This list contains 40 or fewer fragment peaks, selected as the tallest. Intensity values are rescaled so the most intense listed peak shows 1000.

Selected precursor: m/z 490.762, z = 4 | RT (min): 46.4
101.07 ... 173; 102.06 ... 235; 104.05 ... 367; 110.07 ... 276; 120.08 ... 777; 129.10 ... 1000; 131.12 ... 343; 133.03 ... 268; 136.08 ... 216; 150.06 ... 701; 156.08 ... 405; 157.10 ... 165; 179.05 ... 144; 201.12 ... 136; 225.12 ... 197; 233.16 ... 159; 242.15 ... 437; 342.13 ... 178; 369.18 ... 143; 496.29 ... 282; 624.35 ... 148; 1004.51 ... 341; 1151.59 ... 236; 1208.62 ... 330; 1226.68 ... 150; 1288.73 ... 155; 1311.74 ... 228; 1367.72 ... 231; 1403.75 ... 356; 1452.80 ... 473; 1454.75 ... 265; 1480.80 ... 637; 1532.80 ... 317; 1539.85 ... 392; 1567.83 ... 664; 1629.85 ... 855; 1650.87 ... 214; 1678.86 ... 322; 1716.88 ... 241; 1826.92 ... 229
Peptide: AKNFGPKGFGFGQGAGALVH, probability 0.90
Chemical formula: C91H134N26O23
Calculated monoisotopic mass: 1959.0115 Da
Backbone bonds with an ion: 6 of 19
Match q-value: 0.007
From protein: Cysteine and glycine-rich protein 1 (Csrp1, P97315)
Location: 172-191
Organism: Mus musculus
Neutral mass: 1959.019 Da
Assigned peaks:
101.07 ... 173 "n/a"; 102.06 ... 235 "n/a"; 104.05 ... 367 "n/a"; 110.07 ... 276 "immonium H"; 120.08 ... 777 "immonium F"; 129.10 ... 1000 "n/a"; 131.12 ... 343 "n/a"; 133.03 ... 268 "n/a"; 136.08 ... 216 "n/a"; 150.06 ... 701 "n/a"; 156.08 ... 405 "y1"; 157.10 ... 165 "n/a"; 179.05 ... 144 "n/a"; 201.12 ... 136 "n/a"; 225.12 ... 197 "n/a"; 233.16 ... 159 "n/a"; 242.15 ... 437 "internal GAL"; 342.13 ... 178 "n/a"; 369.18 ... 143 "n/a"; 496.29 ... 282 "y5"; 624.35 ... 148 "y7"; 1004.51 ... 341 "b10"; 1151.59 ... 236 "b11"; 1208.62 ... 330 "b12"; 1226.68 ... 150 "n/a"; 1288.73 ... 155 "n/a"; 1311.74 ... 228 "n/a"; 1367.72 ... 231 "n/a"; 1403.75 ... 356 "n/a"; 1452.80 ... 473 "n/a"; 1454.75 ... 265 "n/a"; 1480.80 ... 637 "n/a"; 1532.80 ... 317 "n/a"; 1539.85 ... 392 "n/a"; 1567.83 ... 664 "n/a"; 1629.85 ... 855 "n/a"; 1650.87 ... 214 "n/a"; 1678.86 ... 322 "n/a"; 1716.88 ... 241 "n/a"; 1826.92 ... 229 "n/a"

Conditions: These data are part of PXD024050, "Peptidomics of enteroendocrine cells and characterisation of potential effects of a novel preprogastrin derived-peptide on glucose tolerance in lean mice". Species sampled: Mus musculus. Digestion protocol: none (no protease). Instrument: Q Exactive.